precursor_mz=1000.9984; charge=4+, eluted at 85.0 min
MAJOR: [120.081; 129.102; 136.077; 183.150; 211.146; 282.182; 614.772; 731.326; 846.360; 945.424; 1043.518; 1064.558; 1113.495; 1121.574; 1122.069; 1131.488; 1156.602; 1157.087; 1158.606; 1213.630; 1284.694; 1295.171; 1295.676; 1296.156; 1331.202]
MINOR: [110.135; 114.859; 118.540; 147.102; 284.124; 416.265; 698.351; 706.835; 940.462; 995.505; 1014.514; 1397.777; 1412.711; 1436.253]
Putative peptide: DEGSKDVDVGEPIAYIADVDDDLATIKLPQEANTANAK - probable
Modified residues: none | Elemental formula: C171H274N44O66 | Monoisotopic mass: 3999.9437 Da | Precursor mass error: +5.2 ppm | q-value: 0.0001 | Source protein: Pyruvate dehydrogenase complex protein X component, mitochondrial (PDX1, P16451) | Location: 92-129 | Taxon: Saccharomyces cerevisiae | Observed mass: 3999.964 Da
Labelled peaks: 129.10 (y1-H2O), 136.08 (imm. Y), 183.15 (internal-PI-CO), 211.15 (internal-PI), 282.18 (internal-PIA), 284.12 (internal-GEP), 614.77 (b12²⁺), 706.84 (b14²⁺), 731.33 (b7), 846.36 (b8), 945.42 (b9), 1014.51 (y19²⁺), 1043.52 (y10), 1121.57 (y21²⁺), 1122.07 (y21²⁺ isotope), 1131.49 (b11), 1156.60 (y11), 1157.09 (y22²⁺), 1213.63 (y23²⁺), 1284.69 (y12), 1295.17 (y24²⁺), 1295.68 (y24²⁺ isotope), 1397.78 (y13)

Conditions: Source species: Saccharomyces cerevisiae. The protease used was trypsin. Fragmented by HCD.